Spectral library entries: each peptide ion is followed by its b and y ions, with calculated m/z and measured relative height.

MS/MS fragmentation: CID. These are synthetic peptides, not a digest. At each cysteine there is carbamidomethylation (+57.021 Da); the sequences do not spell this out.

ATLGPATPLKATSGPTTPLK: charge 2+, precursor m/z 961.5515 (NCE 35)
357.250 / 16 (y3), 440.250 / 4 (b5), 458.297 / 4 (y4), 475.787 / 2 (b10++), 511.287 / 2 (b6),
550.819 / 2 (y11++), 559.345 / 2 (y5), 612.335 / 6 (b7), 656.398 / 9 (y6), 706.411 / 3 (y14++),
709.388 / 1 (b8), 713.419 / 10 (y7), 732.906 / 2 (b16++), 790.456 / 37 (y16++), 800.451 / 12 (y8),
818.967 / 37 (y17++), 822.472 / 3 (b9), 831.957 / 1 (b18++), 875.509 / 31 (y18++), 888.499 / 1 (b19++),
901.499 / 12 (y9), 926.033 / 5 (y19++), 950.567 / 2 (b10), 972.536 / 14 (y10), 1021.604 / 4 (b11),
1100.631 / 12 (y11), 1122.652 / 5 (b12), 1209.684 / 3 (b13), 1213.715 / 3 (y12), 1266.705 / 4 (b14),
1310.768 / 100 (y13), 1411.816 / 13 (y14), 1464.806 / 4 (b16), 1482.853 / 2 (y15), 1565.853 / 16 (b17),
1579.905 / 8 (y16), 1636.927 / 3 (y17)

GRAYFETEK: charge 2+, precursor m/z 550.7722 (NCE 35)
214.130 / 5 (b2), 276.155 / 8 (y2), 285.167 / 2 (b3), 377.203 / 54 (y3), 413.198 / 2 (b7++),
448.230 / 12 (b4), 477.719 / 3 (b8++), 506.246 / 8 (y4), 522.261 / 2 (y8++), 595.299 / 20 (b5),
653.314 / 10 (y5), 724.341 / 95 (b6), 816.377 / 7 (y6), 825.389 / 42 (b7), 887.415 / 20 (y7),
954.432 / 100 (b8)

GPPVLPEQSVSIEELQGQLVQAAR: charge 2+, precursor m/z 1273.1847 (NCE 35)
445.252 / 19 (y4), 464.287 / 28 (b5), 544.320 / 12 (y5), 561.340 / 1 (b6), 657.404 / 22 (y6),
690.382 / 3 (b7), 785.463 / 11 (y7), 818.441 / 9 (b8), 842.484 / 79 (y8), 905.473 / 7 (b9),
970.543 / 47 (y9), 1004.541 / 24 (b10), 1041.545 / 67 (y19++), 1083.627 / 35 (y10), 1091.573 / 8 (b11),
1098.087 / 61 (y20++), 1196.148 / 12 (y22++), 1204.657 / 26 (b12), 1212.670 / 41 (y11), 1333.700 / 11 (b13),
1341.712 / 80 (y12), 1454.796 / 28 (y13), 1462.742 / 11 (b14), 1541.828 / 100 (y14), 1575.826 / 15 (b15),
1640.897 / 27 (y15), 1703.885 / 23 (b16), 1727.929 / 39 (y16), 1760.906 / 2 (b17), 1855.987 / 15 (y17),
1888.965 / 8 (b18), 1985.030 / 10 (y18)

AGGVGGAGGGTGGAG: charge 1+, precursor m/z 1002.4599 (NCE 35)
470.236 / 2 (b7), 476.210 / 7 (y7), 527.257 / 4 (b8), 533.231 / 46 (y8), 584.279 / 4 (b9),
604.269 / 15 (y9), 641.300 / 4 (b10), 661.290 / 26 (y10), 718.311 / 100 (y11), 742.348 / 17 (b11),
799.369 / 15 (b12), 817.380 / 15 (y12), 856.391 / 24 (b13), 874.401 / 59 (y13), 927.428 / 76 (b14),
931.423 / 7 (y14)

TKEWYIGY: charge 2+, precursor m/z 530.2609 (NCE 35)
182.081 / 35 (y1), 230.150 / 19 (b2), 239.103 / 55 (y2), 352.187 / 24 (y3), 359.193 / 11 (b3),
411.213 / 7 (b6++), 439.724 / 29 (b7++), 515.250 / 74 (y4), 545.272 / 58 (b4), 701.329 / 13 (y5),
708.335 / 32 (b5), 821.419 / 100 (b6), 830.372 / 36 (y6), 878.441 / 47 (b7)

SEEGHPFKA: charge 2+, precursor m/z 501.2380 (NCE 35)
217.082 / 42 (b2), 218.150 / 16 (y2), 328.679 / 2 (y6++), 346.124 / 8 (b3), 365.218 / 7 (y3),
393.201 / 30 (y7++), 403.146 / 3 (b4), 456.714 / 44 (b8++), 457.722 / 29 (y8++), 462.271 / 100 (y4),
540.205 / 71 (b5), 599.330 / 5 (y5), 637.258 / 3 (b6), 656.352 / 30 (y6), 784.326 / 37 (b7),
785.394 / 68 (y7), 912.421 / 2 (b8)

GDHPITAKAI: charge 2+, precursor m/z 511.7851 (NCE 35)
203.139 / 19 (y2), 310.115 / 52 (b3), 311.153 / 7 (b6++), 331.234 / 7 (y3), 357.231 / 8 (y7++),
402.271 / 10 (y4), 407.167 / 8 (b4), 410.719 / 18 (b8++), 425.761 / 70 (y8++), 446.238 / 100 (b9++),
483.274 / 4 (y9++), 503.319 / 81 (y5), 520.251 / 7 (b5), 616.403 / 5 (y6), 621.299 / 5 (b6),
692.336 / 34 (b7), 713.456 / 92 (y7), 820.431 / 34 (b8), 891.468 / 3 (b9)

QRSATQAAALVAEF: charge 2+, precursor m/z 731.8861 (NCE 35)
285.167 / 1 (b2), 295.129 / 7 (y2), 366.166 / 12 (y3), 407.712 / 2 (b8++), 443.236 / 14 (b4),
465.234 / 16 (y4), 499.773 / 40 (b10++), 544.284 / 4 (b5), 549.307 / 67 (b11++), 578.318 / 16 (y5),
584.825 / 57 (b12++), 649.356 / 100 (y6), 667.857 / 3 (y13++), 672.342 / 9 (b6), 720.393 / 3 (y7),
743.379 / 8 (b7), 791.430 / 5 (y8), 814.417 / 21 (b8), 885.454 / 32 (b9), 919.488 / 6 (y9),
998.538 / 55 (b10), 1020.536 / 2 (y10), 1097.606 / 61 (b11), 1168.643 / 27 (b12), 1297.686 / 1 (b13)